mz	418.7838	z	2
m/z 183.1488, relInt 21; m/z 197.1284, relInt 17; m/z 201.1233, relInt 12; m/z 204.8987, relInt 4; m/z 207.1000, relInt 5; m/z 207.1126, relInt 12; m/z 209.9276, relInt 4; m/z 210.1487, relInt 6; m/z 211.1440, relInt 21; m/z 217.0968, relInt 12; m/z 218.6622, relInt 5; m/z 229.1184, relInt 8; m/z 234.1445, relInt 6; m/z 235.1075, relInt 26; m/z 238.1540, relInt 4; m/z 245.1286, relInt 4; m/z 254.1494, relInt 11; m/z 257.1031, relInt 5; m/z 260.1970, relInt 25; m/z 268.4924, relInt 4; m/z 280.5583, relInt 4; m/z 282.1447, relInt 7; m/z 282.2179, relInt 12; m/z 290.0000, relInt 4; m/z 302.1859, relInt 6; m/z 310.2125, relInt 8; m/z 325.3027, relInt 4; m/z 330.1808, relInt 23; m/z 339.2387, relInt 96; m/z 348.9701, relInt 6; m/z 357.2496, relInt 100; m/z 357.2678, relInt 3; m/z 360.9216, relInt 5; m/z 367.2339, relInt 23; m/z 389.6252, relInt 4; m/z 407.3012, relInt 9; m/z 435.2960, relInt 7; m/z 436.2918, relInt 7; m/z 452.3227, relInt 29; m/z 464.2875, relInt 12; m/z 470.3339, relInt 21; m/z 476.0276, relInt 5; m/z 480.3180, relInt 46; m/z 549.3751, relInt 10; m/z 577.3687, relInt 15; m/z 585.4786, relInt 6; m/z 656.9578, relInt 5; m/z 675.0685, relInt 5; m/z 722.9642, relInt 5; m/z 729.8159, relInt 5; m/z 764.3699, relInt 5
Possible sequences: {"GLT[-18.0106]LIPLK": "80%"}
Peak assignments: 357.2496 (y3); 339.2387 (y3-18); 480.3180 (b5); 452.3227 (y4-18); 260.1970 (y2); 367.2339 (b4); 470.3339 (y4); 577.3687 (b6); 254.1494 (b3); 549.3751 (a6); 310.2125 (int(LT[-18.0106]L))

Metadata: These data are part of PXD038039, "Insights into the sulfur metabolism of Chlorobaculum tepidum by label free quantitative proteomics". The sample material stems from Chlorobaculum tepidum TLS. Recorded for this sample: material: whole cell lysate; time: 40 hours post incubation. The sample was digested using trypsin. These are HCD spectra.